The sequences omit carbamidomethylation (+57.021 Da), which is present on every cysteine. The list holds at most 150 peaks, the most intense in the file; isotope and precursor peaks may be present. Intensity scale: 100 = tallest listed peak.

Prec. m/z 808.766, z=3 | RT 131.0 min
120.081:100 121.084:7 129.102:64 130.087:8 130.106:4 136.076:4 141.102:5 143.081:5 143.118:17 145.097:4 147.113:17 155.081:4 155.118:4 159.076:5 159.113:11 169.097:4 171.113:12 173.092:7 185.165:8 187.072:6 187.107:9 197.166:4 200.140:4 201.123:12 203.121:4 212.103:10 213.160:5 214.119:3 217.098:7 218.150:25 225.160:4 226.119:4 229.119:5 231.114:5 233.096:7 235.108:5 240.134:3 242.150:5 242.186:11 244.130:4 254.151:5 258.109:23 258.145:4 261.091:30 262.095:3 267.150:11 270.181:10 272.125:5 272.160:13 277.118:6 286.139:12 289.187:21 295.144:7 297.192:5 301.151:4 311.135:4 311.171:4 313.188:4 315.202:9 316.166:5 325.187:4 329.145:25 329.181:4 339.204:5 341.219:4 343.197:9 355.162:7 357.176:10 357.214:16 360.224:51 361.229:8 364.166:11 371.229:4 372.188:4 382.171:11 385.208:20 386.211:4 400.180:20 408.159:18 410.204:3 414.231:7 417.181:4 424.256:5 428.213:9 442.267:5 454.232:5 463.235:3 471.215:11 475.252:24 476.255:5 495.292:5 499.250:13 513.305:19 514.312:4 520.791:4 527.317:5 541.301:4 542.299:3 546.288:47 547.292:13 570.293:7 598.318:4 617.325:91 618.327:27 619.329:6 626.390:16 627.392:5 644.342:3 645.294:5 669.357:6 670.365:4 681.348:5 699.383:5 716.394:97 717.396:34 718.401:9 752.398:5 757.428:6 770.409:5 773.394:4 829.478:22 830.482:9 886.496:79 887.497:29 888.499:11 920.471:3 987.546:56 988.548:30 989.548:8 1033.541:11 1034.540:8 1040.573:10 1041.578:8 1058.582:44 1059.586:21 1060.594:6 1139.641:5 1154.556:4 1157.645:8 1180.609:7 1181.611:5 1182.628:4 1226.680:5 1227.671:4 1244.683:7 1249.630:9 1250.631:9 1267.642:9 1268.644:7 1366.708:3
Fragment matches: 147.113 [y1+ +K], 218.150 [y2+ +A], 289.187 [y3+ +A], 145.097 [y3++], 360.224 [y4+ +A], 475.252 [y5+ +D], 546.288 [y6+ +A], 617.325 [y7+ +A], 716.394 [y8+ +V], 829.478 [y9+ +I], 886.496 [y10+ +G], 987.546 [y11+ +T], 1058.582 [y12+ +A], 1157.645 [y13+ +V], 1244.683 [y14+ +S], 242.186 [b2+ +LK], 357.214 [b3+ +D], 527.317 [b5+ +LG], 626.390 [b6+ +V], 757.428 [b7+ +M], 1033.541 [b9+ +EF], 1180.609 [b10+ +F], 1267.642 [b11+ +S], 1366.708 [b12+ +V], 129.102 [y1-H2O+], 130.087 [y1-NH3+], 200.140 [y2-H2O+], 201.123 [y2-NH3+], 272.160 [y3-NH3+], 343.197 [y4-NH3+], 1040.573 [y12-H2O+], 520.791 [y12-H2O++], 1139.641 [y13-H2O+], 1226.680 [y14-H2O+], 225.160 [b2-NH3+], 339.204 [b3-H2O+], 1249.630 [b11-H2O+], 143.081 [int. AA], 143.118 [int. LG-CO], 155.081 [int. AT-H2O], 159.076 [int. TG], 159.113 [int. SV-CO], 169.097 [int. SV-H2O], 171.113 [int. LG], 173.092 [int. AT], 185.165 [int. IV-CO], 187.072 [int. AD], 187.107 [int. SV], 203.121 [int. VM-CO], 213.160 [int. IV], 214.119 [int. AAA], 217.098 [int. FS-H2O], 229.119 [int. DL], 231.114 [int. VM], 233.096 [int. ME-CO], 235.108 [int. FS], 240.134 [int. SVA-H2O], 242.150 [int. VAA], 244.130 [int. KD], 258.109 [int. AAD], 258.145 [int. SVA], 261.091 [int. ME], 267.150 [int. FF-CO], 270.181 [int. LGV], 277.118 [int. EF], 286.139 [int. DLG], 295.144 [int. FF], 329.145 [int. AADA], 329.181 [int. VATG], 341.219 [int. GIVA], 357.176 [int. VAAD], 371.229 [int. TGIV], 385.208 [int. DLGV], 408.159 [int. MEF], 417.181 [int. GVME], 120.081 [Imm-F], 121.084 [Imm-F M+1], 130.106 [y1-H2O+ M+1], 262.095 [int. ME M+1], 361.229 [y4+ M+1], 386.211 [int. DLGV M+1], 476.255 [y5+ M+1], 547.292 [y6+ M+1], 618.327 [y7+ M+1], 619.329 [y7+ M+2], 627.392 [b6+ M+1], 717.396 [y8+ M+1], 718.401 [y8+ M+2], 830.482 [y9+ M+1], 887.497 [y10+ M+1], 888.499 [y10+ M+2], 988.548 [y11+ M+1], 989.548 [y11+ M+2], 1034.540 [b9+ M+1], 1041.578 [y12-H2O+ M+1], 1059.586 [y12+ M+1], 1060.594 [y12+ M+2], 1181.611 [b10+ M+1], 1250.631 [b11-H2O+ M+1], 1268.644 [b11+ M+1]
Rank 1: LKDLGVMEFFSVATGIVAADAAAK (prob. 0.99)
Formula: C110H178N26O33S
Matched intensity: 84%
Bonds covered: 20 of 23
Neutral mass: 2423.276 Da
Residues whose order the peaks leave open: L1-K2, L4-G5, E8-F9

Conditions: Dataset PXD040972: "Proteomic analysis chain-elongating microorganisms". Recorded for this sample: organism: Clostridium kluyveri-dominated enrichment culture; material: cell pellet; medium: mineral medium. Digestion of the proteins employed trypsin. Data were collected with HCD fragmentation on Q Exactive.